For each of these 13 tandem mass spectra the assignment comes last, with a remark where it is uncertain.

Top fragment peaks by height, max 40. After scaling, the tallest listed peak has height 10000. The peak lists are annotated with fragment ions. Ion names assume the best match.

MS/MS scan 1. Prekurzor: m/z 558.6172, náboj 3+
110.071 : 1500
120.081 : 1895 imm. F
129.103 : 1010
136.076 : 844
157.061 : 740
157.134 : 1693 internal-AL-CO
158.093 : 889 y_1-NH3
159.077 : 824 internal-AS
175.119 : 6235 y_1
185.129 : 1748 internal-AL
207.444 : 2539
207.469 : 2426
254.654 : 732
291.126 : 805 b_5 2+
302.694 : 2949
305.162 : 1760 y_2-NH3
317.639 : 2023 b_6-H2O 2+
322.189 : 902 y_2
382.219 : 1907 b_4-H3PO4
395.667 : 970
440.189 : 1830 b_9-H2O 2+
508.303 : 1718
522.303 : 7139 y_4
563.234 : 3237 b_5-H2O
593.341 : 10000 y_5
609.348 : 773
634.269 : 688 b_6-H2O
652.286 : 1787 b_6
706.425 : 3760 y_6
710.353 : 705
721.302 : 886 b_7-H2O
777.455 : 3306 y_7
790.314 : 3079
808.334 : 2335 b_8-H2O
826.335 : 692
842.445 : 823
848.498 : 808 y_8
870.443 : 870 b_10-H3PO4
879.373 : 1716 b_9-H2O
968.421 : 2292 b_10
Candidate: RGS(ph)VTASSAALASLFR (prob. 98%)
Monoisotopic mass: 1672.8298 Da
Error: -0.0 ppm
Share of listed intensity explained: 74%
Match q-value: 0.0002
Protein match: Uncharacterized protein (NCU02526, Q7SHT7)
Order not fixed by the main ion series: R1-T5, S13-L14

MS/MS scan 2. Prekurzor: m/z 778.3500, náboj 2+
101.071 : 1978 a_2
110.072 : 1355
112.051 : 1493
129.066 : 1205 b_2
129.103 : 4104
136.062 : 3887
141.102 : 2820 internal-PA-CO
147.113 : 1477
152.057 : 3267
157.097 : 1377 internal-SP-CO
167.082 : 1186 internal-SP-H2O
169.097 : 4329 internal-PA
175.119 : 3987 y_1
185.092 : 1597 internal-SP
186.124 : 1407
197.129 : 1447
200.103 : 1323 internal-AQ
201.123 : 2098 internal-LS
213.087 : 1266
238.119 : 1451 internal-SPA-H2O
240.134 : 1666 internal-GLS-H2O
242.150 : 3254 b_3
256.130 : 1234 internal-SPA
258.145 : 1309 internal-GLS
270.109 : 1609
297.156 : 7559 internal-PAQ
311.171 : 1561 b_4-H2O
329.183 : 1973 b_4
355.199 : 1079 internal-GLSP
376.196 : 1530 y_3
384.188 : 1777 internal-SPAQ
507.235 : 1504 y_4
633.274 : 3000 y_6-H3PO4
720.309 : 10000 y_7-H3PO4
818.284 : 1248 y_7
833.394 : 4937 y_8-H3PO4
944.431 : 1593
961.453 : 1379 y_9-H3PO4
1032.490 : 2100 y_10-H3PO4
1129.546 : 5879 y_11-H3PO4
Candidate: AGLSPAQISGS(ph)MSNR (prob. 80%) or AGLSPAQIS(ph)GSMSNR (prob. 20%)
Protein match: GTPase Ras2p (NCU06111, Q7S5H7)

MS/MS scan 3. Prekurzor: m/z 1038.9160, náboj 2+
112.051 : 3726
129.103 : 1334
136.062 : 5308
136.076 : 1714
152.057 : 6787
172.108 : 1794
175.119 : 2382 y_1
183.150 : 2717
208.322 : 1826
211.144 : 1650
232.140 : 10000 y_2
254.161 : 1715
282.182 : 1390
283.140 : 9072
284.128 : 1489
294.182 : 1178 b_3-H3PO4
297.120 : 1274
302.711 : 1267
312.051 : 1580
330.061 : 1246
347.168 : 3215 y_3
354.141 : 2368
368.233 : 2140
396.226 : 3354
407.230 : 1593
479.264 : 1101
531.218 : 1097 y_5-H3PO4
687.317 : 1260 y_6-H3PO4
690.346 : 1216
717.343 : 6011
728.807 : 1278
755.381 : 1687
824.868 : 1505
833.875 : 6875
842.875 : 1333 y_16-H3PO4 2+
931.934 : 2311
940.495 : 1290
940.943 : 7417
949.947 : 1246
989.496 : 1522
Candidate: LT(ph)PIAGSEVNDDRS(ph)DDGR (prob. 70%) or LTPIAGS(ph)EVNDDRS(ph)DDGR (prob. 20%)
Protein match: non-specific serine/threonine protein kinase (stk-38, Q7SBC1)

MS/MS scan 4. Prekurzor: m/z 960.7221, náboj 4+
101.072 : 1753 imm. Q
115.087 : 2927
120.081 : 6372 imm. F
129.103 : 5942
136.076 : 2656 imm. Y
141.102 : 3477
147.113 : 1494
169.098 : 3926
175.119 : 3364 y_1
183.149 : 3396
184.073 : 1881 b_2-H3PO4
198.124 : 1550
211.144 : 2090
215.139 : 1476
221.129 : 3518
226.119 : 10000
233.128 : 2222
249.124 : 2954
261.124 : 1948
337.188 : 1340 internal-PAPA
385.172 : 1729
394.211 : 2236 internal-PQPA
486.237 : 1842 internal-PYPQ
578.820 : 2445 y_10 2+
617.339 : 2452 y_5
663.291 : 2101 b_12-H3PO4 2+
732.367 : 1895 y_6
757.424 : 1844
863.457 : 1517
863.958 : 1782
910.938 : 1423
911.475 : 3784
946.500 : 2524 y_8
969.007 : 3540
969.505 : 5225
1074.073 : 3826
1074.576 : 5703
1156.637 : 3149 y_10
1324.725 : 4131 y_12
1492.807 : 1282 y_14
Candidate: NS(ph)PDNRPQSFAELLNVPYPQPAPAPLTLDNSQLR (prob. 85%) or NSPDNRPQS(ph)FAELLNVPYPQPAPAPLTLDNSQLR (prob. 5%)
Monoisotopic mass: 3838.8680 Da
Error: -2.3 ppm
Share of listed intensity explained: 35%
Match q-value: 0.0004
Protein match: Chitin synthase activator (NCU09322, V5IRJ9)
Order not fixed by the main ion series: N1-Q20, P21-A22, P23-A24, P25-L26, T27-L28, N30-L33

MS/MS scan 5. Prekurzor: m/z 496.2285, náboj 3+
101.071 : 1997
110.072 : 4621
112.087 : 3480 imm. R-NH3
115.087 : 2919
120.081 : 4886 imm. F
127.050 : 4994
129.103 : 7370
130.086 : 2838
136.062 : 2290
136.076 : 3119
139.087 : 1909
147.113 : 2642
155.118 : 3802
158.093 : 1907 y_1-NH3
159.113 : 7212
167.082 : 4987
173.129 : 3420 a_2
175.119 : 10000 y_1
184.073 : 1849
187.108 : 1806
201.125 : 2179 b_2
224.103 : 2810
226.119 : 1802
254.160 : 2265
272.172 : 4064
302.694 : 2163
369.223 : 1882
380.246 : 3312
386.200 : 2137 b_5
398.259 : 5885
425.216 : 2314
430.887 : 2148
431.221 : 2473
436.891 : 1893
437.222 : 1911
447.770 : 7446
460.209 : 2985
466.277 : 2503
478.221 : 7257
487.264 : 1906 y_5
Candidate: SIAGGSFS(ph)AAAAGPSR (prob. 65%) or SIAGGS(ph)FSAAAAGPSR (prob. 25%)
Protein match: GAT domain-containing protein (NCU01927, V5IQM5)

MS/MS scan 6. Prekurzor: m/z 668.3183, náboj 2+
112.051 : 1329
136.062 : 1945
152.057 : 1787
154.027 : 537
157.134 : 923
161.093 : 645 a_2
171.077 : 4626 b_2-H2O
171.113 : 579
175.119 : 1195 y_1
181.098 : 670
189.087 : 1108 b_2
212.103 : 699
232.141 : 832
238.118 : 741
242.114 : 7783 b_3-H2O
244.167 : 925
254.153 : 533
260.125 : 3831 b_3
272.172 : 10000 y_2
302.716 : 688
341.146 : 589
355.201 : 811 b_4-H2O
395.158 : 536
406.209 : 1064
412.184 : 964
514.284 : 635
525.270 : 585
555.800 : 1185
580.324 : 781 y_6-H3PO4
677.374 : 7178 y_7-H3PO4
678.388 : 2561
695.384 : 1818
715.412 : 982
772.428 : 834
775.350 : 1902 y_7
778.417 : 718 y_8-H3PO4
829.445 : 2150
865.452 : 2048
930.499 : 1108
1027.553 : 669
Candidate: TSALSTPGPAT(ph)PR (prob. 95%)
Monoisotopic mass: 1334.6231 Da
Error: -0.8 ppm
Share of listed intensity explained: 58%
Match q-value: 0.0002
Protein match: DNA 3'-5' helicase (NCU06438, Q7RYX9)
Order not fixed by the main ion series: T1-S2, L4-T6, P7-T11

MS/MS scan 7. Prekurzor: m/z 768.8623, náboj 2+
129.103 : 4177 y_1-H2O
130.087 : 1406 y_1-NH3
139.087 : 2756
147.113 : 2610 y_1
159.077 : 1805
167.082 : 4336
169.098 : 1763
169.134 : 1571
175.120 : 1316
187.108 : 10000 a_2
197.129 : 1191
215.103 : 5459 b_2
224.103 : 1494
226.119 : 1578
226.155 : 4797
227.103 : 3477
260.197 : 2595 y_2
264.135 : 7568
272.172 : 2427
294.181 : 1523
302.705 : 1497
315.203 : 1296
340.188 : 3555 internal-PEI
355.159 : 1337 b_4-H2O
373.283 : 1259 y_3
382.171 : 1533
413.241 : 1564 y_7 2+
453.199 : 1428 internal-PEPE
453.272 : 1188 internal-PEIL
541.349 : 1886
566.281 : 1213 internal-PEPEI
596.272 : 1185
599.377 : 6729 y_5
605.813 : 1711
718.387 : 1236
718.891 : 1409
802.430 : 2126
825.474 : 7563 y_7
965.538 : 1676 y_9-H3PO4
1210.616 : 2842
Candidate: DVTGTS(ph)APEPEILK (prob. 80%) or DVTGT(ph)SAPEPEILK (prob. 10%) or DVT(ph)GTSAPEPEILK (prob. 5%)
Protein match: Kinase (NCU03546, Q1K5C9)

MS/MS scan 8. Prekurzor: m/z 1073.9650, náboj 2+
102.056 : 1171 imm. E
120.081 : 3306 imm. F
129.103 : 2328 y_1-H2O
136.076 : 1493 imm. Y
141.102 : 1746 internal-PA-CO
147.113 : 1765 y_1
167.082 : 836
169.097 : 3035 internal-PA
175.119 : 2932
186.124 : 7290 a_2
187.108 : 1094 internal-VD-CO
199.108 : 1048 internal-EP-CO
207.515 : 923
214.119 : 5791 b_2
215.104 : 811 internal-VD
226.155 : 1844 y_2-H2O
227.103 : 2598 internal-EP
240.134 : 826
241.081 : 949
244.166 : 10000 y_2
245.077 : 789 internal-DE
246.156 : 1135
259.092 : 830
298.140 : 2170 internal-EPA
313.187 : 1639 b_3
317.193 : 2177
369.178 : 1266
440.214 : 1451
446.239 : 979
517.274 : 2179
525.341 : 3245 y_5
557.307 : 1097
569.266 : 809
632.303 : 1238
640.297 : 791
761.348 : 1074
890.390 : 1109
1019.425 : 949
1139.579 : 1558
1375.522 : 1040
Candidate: NVVDSAYAFS(ph)DEDEPAIPK (prob. 75%) or NVVDSAY(ph)AFSDEDEPAIPK (prob. 10%)
Protein match: Uncharacterized protein (NCU03123, Q7SFX1)

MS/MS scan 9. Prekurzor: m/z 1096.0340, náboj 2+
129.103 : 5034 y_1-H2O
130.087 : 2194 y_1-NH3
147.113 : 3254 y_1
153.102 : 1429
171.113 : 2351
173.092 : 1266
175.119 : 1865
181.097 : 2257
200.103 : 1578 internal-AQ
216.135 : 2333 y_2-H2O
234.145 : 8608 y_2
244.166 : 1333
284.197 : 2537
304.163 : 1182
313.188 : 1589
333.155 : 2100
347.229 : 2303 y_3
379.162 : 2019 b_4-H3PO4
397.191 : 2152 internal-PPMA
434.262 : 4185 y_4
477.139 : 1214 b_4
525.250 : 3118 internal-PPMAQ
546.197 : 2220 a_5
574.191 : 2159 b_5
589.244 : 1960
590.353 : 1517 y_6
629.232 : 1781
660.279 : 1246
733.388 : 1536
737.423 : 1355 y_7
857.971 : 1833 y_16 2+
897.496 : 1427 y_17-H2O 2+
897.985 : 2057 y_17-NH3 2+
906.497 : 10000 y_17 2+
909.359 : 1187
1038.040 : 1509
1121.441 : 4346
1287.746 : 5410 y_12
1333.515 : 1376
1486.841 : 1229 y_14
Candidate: (pyro)-QST(ph)PPMAQPTRPVFGVSLSK (prob. 60%) or (pyro)-QS(ph)TPPMAQPTRPVFGVSLSK (prob. 40%)
Protein match: Rho GTPase activator (NCU00553, Q7SF96)

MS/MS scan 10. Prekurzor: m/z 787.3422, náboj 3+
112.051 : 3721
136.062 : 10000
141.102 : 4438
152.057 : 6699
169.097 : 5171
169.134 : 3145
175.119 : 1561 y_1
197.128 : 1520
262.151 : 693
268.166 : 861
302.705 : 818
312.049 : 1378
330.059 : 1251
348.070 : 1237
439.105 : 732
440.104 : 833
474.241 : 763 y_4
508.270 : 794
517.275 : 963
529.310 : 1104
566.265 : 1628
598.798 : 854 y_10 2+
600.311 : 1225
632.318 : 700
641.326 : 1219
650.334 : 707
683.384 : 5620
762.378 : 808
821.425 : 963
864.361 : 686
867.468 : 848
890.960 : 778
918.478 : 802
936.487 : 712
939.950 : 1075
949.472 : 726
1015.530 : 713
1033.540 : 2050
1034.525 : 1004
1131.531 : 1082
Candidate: (pyro)-QS(ph)SVTM(ox)SQVHPQRPEDGNQR (prob. 20%) or (pyro)-QSS(ph)VTM(ox)SQVHPQRPEDGNQR (prob. 15%) or (pyro)-QSSVT(ph)M(ox)SQVHPQRPEDGNQR (prob. 10%) or (pyro)-QSSVTM(ox)S(ph)QVHPQRPEDGNQR (prob. 10%)

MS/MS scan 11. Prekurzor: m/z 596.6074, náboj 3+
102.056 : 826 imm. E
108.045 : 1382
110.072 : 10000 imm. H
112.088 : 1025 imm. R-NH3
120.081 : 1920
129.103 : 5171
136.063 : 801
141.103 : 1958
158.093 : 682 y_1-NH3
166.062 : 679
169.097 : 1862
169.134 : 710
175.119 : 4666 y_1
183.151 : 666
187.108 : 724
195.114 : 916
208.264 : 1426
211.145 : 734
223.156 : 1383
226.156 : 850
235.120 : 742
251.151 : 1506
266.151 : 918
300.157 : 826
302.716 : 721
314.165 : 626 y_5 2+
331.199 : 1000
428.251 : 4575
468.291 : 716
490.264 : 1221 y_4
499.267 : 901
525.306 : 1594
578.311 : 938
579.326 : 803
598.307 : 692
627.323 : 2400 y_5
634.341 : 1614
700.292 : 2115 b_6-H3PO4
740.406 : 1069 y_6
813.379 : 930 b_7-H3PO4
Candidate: RTEES(ph)DIHIHSIDR (prob. 65%) or RT(ph)EESDIHIHSIDR (prob. 25%)
Protein match: DUF8035 domain-containing protein (NCU00627, Q7SI25)

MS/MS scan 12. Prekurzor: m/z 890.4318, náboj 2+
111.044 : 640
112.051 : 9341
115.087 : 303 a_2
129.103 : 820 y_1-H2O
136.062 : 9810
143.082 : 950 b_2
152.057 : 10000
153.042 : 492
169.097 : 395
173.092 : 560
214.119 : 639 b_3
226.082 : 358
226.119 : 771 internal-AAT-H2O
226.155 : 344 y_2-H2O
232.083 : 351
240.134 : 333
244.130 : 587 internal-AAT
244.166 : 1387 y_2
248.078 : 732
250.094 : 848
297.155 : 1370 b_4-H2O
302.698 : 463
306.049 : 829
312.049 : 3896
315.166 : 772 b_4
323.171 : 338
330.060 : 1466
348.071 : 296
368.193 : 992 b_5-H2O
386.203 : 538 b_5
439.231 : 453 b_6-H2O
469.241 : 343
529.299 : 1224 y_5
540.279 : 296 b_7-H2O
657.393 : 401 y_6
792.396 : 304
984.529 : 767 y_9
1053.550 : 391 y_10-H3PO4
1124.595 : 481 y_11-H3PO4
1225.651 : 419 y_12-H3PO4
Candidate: AAATAATAS(ph)PTEKPSTPK (prob. 90%) or AAATAAT(ph)ASPTEKPSTPK (prob. 10%)
Monoisotopic mass: 1778.8452 Da
Error: +2.2 ppm
Share of listed intensity explained: 25%
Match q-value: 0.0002
Protein match: CCHC-type domain-containing protein (NCU00483, Q7RWU4)
Order not fixed by the main ion series: A6-S9, P10-E12, P14-T16, P17-K18

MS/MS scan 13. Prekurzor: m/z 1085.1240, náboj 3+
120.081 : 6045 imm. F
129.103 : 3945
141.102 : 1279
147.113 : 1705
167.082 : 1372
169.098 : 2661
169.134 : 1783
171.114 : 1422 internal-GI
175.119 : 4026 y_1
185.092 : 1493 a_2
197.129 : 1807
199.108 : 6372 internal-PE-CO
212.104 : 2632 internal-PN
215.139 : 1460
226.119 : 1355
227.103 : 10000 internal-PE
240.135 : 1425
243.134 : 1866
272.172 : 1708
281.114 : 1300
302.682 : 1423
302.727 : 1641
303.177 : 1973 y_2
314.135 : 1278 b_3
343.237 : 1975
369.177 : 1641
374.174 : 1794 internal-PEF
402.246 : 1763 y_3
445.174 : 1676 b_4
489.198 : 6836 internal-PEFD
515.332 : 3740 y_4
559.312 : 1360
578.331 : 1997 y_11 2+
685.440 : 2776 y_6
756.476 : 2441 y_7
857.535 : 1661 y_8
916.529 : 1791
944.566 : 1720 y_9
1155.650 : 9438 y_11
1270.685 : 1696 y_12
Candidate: (pyro)-QTTMMS(ph)NAS(ph)DDTAIPEFDPNSTAGILVQR (prob. 45%) or (pyro)-QTTMMS(ph)NASDDT(ph)AIPEFDPNSTAGILVQR (prob. 25%) or (pyro)-QTTMMSNAS(ph)DDT(ph)AIPEFDPNSTAGILVQR (prob. 15%)
Protein match: PH domain-containing protein (NCU03886, Q7RZE1)

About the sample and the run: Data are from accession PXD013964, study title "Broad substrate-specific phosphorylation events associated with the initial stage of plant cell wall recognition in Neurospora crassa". Source species: Neurospora crassa. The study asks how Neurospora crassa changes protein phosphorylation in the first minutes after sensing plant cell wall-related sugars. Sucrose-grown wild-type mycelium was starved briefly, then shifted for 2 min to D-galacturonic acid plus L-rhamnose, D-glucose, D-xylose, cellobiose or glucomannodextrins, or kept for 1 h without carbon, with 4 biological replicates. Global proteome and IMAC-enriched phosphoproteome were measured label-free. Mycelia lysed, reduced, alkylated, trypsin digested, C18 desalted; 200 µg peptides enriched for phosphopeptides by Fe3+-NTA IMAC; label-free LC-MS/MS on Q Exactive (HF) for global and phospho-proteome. Protease used: trypsin.